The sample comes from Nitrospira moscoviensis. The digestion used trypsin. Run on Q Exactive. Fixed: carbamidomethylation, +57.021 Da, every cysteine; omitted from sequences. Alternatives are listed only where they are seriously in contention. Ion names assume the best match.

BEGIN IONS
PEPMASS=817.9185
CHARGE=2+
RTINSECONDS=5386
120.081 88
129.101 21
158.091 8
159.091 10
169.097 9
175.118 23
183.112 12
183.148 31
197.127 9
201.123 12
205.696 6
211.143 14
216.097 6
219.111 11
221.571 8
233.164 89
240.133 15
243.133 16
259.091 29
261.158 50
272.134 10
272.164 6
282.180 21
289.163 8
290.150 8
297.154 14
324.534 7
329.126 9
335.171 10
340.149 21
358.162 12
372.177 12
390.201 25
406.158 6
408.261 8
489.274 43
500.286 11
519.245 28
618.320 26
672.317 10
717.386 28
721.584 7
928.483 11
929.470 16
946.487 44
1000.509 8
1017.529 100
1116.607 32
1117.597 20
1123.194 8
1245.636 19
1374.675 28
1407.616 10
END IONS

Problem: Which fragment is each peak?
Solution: {"y1 +R": 175.118, "y2 +N": 289.163, "y4 +SL": 489.274, "y6 +VE": 717.386, "y8 +QT": 946.487, "y10 +VA": 1116.607, "y11 +E": 1245.636, "y12 +E": 1374.675, "b2 +FL": 261.158, "b3 +E": 390.201, "b4 +E": 519.245, "b5 +V": 618.320, "b9": 1017.529, "y1-NH3": 158.091, "y2-NH3": 272.134, "y8-H2O": 928.483, "y8-NH3": 929.470, "b9-NH3": 1000.509, "a2": 233.164, "internal-TV-H2O": 183.112, "internal-TV": 201.123, "internal-LE": 243.133, "internal-EE": 259.091, "internal-EEV-H2O": 340.149, "internal-EEV": 358.162, "internal-LEE": 372.177, "immonium F": 120.081}

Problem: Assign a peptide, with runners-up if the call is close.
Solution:
  FLEEVAQTVESLNR: 99%

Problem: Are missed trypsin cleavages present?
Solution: It has none.

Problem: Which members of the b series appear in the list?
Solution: b2, b3, b4, b5 and b9.